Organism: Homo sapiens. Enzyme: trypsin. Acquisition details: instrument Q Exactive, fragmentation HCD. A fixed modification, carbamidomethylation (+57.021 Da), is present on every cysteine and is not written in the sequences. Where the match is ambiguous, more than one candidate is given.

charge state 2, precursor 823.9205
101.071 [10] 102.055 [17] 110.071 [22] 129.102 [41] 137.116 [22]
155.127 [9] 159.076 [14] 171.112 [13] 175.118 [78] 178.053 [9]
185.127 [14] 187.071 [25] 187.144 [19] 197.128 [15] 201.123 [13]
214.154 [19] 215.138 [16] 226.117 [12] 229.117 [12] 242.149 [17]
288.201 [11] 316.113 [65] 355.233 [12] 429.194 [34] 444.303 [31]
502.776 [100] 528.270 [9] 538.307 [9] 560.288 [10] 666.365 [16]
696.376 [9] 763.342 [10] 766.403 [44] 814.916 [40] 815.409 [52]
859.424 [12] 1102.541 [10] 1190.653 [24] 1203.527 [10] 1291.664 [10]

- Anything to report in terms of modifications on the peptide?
  No, there is none to report.

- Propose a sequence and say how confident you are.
  1) DAELVDKSETDLRR (98%)

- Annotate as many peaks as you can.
  175.118: y1
444.303: y3
502.776: y8++
560.288: y9++
666.365: y11++
766.403: y13++
187.071: b2
316.113: b3
429.194: b4
528.270: b5
1203.527: b11
859.424: y7-NH3
1102.541: y9-NH3
159.076: a2
814.916: p-H2O++
815.409: p-NH3++
201.123: internal-DL-CO
229.117: internal-DL
102.055: imm E